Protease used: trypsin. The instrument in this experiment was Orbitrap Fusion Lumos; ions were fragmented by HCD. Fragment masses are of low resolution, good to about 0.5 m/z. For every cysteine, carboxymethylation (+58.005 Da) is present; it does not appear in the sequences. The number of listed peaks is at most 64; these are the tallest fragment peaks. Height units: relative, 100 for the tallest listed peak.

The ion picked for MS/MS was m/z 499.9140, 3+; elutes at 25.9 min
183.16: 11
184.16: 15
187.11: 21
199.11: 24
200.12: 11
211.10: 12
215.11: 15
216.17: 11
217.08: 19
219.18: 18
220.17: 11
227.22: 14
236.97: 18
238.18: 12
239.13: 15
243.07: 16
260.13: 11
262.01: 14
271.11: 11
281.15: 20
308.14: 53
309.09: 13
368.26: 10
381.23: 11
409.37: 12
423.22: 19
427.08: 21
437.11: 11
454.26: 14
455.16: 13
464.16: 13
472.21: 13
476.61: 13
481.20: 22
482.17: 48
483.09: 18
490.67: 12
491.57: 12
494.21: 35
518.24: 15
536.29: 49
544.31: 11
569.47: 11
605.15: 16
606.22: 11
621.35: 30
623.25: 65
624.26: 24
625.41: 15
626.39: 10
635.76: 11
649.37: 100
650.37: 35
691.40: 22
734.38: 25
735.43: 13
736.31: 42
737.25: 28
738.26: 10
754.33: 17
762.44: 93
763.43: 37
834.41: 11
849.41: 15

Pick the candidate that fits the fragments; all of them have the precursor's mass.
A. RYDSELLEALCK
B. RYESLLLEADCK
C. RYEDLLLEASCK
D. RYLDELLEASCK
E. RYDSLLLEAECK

RYESLLLEADCK, candidate B.

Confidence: 99%
Explained peaks:
y2	308.14
y3	423.22
y8^2	482.17
y4	494.21
b4-H2O	518.24
b4	536.29
a5	621.35
y5	623.25
y5 13C	624.26
b5	649.37
b5 13C	650.37
y6	736.31
b6	762.44
b6 13C	763.43
y7	849.41